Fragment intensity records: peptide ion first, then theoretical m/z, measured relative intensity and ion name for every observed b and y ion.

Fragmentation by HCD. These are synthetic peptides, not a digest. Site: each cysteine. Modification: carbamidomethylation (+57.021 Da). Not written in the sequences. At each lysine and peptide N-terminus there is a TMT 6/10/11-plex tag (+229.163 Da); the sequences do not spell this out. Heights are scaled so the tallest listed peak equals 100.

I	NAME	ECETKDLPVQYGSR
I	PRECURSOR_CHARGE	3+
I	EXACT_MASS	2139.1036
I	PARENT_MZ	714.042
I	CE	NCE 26
|ProductMz|abundance|annotation|
|---:|---:|---:|
|175.119|8|y1|
|319.172|2|y3|
|359.213|6|b1|
|403.711|1|y7++|
|482.236|2|y4|
|519.243|2|b2|
|553.799|8|b5++|
|610.294|2|y5|
|611.313|100|b6++|
|648.286|8|b3|
|667.855|45|b7++|
|696.396|4|y10++|
|709.363|4|y6|
|746.920|18|y11++|
|765.916|13|b9++|
|806.416|20|y7|
|811.441|3|y12++|
|829.945|17|b10++|
|891.456|11|y13++|
|911.477|5|b11++|
|919.500|39|y8|
|939.987|6|b12++|
|1034.526|3|y9|

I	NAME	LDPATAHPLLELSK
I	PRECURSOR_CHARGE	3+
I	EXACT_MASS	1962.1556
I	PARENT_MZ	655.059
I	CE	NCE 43
|ProductMz|abundance|annotation|
|---:|---:|---:|
|343.254|14|b1|
|376.276|22|y1|
|458.281|100|b2|
|463.308|44|y2|
|468.261|14|b7++|
|516.787|4|b8++|
|555.334|6|b3|
|573.329|5|b9++|
|576.392|35|y3|
|626.371|19|b4|
|705.434|36|y4|
|727.419|34|b5|
|753.448|1|y12++|
|798.456|53|b6|
|818.518|28|y5|
|931.603|9|y6|
|935.515|8|b7|
|1028.655|17|y7|

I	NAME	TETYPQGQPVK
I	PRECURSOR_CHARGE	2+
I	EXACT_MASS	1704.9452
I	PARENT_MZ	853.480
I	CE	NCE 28
|ProductMz|abundance|annotation|
|---:|---:|---:|
|331.218|14|b1|
|376.276|54|y1|
|460.260|30|b2|
|475.344|3|y2|
|491.798|7|y7++|
|561.308|34|b3|
|572.397|100|y3|
|700.456|6|y4|
|724.371|100|b4|
|757.477|19|y5|
|821.424|5|b5|
|885.536|6|y6|
|949.483|13|b6|
|982.588|90|y7|
|1006.504|7|b7|
|1134.563|37|b8|
|1145.652|8|y8|
|1246.699|10|y9|
|1330.684|12|b10|
|1375.742|3|y10|

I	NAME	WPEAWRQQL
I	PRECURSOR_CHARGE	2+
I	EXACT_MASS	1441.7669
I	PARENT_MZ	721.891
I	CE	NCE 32
|ProductMz|abundance|annotation|
|---:|---:|---:|
|416.250|88|b1|
|528.285|12|b6++|
|642.345|19|b3|
|656.343|6|b8++|
|801.437|12|y6|
|899.461|6|b5|
|1027.532|100|y8|